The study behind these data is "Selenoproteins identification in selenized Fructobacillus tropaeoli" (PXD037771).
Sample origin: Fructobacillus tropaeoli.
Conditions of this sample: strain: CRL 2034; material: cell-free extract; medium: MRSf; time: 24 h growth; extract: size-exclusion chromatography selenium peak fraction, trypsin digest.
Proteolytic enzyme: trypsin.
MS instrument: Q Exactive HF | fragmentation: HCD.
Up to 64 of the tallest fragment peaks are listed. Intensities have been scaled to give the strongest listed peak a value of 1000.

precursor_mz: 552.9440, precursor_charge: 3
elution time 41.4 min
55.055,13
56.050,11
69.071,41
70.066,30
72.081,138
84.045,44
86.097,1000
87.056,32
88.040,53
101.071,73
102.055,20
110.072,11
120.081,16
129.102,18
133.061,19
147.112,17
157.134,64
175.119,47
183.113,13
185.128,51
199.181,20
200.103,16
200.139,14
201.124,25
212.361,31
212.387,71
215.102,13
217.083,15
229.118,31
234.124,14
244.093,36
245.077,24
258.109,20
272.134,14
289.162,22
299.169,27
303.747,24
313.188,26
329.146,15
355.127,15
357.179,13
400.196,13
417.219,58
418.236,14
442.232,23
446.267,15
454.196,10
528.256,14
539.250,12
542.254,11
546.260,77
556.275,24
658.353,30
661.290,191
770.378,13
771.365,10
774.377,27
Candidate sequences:
* LAQENVDLIDEQNR [99%]
Error: -0.8 ppm; Share of listed intensity explained: 81%; Bond coverage: 11 of 13; Protein: Interacts with FtsZ and MinD (DivIVA) (FTRO_0012580, A0A3F3GWU6); Organism: Fructobacillus tropaeoli; Residues the ladder does not order: L1-A2, V6-D7
Peak identities: {"86.097": "imm. L/I", "661.290": "y5", "72.081": "imm. V", "546.260": "y4", "101.071": "imm. Q", "157.134": "a2", "417.219": "y3", "88.040": "imm. D", "185.128": "b2", "175.119": "y1", "84.045": "imm. E-H2O", "244.093": "int. EN", "87.056": "imm. N", "229.118": "int. DL", "774.377": "y6", "313.188": "b3", "201.124": "int. DL-CO", "245.077": "int. DE", "556.275": "b5", "442.232": "b4", "289.162": "y2", "102.055": "imm. E", "258.109": "int. QE", "200.103": "int. AQ", "329.146": "int. AQE", "217.083": "int. DE-CO", "272.134": "y2-NH3", "528.256": "y4-H2O", "400.196": "y3-NH3", "770.378": "b7", "215.102": "int. VD", "539.250": "b5-NH3"}